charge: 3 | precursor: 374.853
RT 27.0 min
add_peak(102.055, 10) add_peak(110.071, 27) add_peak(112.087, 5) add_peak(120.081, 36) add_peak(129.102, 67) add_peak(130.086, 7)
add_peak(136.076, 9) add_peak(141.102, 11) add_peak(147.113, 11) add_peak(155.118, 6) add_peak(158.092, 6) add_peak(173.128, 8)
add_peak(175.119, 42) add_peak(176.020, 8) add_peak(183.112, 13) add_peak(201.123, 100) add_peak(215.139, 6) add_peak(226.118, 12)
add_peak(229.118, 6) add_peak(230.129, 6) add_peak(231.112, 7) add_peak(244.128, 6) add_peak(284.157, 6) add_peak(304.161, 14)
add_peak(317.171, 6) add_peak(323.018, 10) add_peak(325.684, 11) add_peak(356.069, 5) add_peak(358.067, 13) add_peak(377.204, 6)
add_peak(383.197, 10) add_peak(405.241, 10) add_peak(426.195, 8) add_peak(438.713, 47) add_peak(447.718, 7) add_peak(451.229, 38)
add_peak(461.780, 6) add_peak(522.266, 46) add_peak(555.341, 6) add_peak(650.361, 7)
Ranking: {"DLEDKAFER": "99%"}
Modifications: none; Chemical formula: C48H75N13O18; Bonds covered: 7 of 8; Organism: Homo sapiens
Peak identities:
* 102.055 = imm(E)
* 112.087 = imm(R-NH3)
* 120.081 = imm(F)
* 158.092 = y1-NH3
* 175.119 = y1
* 201.123 = a2
* 226.118 = y3++
* 229.118 = b2
* 244.128 = internal-DK
* 304.161 = y2
* 317.171 = y5-NH3++
* 325.684 = y5++
* 383.197 = y6++
* 438.713 = y7-H2O++
* 447.718 = y7++
* 451.229 = y3
* 522.266 = y4
* 650.361 = y5

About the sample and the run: The sample is from Homo sapiens. Experimental condition: material: ejaculated spermatozoa. The protease here was trypsin. Fragmented by HCD.